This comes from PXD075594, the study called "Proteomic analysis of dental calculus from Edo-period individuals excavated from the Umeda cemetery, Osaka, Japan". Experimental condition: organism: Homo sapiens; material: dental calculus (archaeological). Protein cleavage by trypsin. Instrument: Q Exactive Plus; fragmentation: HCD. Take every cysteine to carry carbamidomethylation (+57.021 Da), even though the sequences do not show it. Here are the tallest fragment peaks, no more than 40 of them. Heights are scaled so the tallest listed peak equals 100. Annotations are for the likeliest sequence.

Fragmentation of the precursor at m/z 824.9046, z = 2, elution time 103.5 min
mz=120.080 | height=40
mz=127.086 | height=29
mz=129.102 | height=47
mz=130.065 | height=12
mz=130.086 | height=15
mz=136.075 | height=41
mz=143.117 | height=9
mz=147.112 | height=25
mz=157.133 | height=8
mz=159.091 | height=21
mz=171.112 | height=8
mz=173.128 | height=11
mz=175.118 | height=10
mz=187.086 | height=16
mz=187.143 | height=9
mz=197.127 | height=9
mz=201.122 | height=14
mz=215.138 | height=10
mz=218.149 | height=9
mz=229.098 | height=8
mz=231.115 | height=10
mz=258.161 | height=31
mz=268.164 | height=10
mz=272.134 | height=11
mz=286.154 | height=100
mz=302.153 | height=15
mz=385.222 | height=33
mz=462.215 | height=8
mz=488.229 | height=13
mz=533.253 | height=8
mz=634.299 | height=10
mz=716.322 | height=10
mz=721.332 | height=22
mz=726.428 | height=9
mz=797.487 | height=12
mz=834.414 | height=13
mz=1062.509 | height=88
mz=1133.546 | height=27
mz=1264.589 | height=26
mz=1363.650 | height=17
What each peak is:
y1 +K 147.112
y2 +A 218.149
y4 +DE 462.215
y5 +A 533.253
y6 +T 634.299
y7 +S 721.332
y8 +I 834.414
y10 +PM 1062.509
y11 +A 1133.546
y12 +M 1264.589
y13 +V 1363.650
b2 +VW 286.154
b3 +V 385.222
y1-H2O 129.102
y1-NH3 130.086
y2-NH3 201.122
a2 258.161
int PM 229.098
int VM 231.115
int VMA 302.153
int WVMA 488.229
Imm-W 159.091
Interpretation: VWVMAPMISTADEAK
Match confidence: very high
Modified residues: none
Molecular formula: C73H117N17O22S2
Matched intensity: 68%
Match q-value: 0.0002
Observed mass: 1647.795 Da
Stretches of unproven order: V1-W2, P6-M7, D12-E13